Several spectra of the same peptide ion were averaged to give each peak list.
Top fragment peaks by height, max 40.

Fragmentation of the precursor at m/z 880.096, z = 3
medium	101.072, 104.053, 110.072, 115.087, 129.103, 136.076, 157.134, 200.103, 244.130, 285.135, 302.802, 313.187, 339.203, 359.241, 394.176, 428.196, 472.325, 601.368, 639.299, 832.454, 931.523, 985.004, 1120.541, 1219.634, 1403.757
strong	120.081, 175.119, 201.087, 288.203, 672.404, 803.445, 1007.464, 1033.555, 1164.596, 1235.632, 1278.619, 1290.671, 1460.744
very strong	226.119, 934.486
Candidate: EAIVDEMFATAPQAMVMMAELAIR - firm
Formula: C114H188N28O35S4
Share of listed intensity explained: 69%
Bonds covered: 13 of 23
Interpreted peaks: y1 at 175.12, y2 at 288.20, y3 at 359.24, y4 at 472.33, y5 at 601.37, y6 at 672.40, y7 at 803.45, y8 at 934.49, y9 at 1033.56, y10 at 1164.60, y11 at 1235.63, y13 at 1460.74, b2 at 201.09, b6-H2O at 639.30, internal QA at 200.10, internal PQ at 226.12, internal ATA at 244.13, internal PQAM at 428.20, immonium Q at 101.07, immonium M at 104.05, immonium F at 120.08

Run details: Species sampled: Escherichia coli. Fragmentation was done with HCD.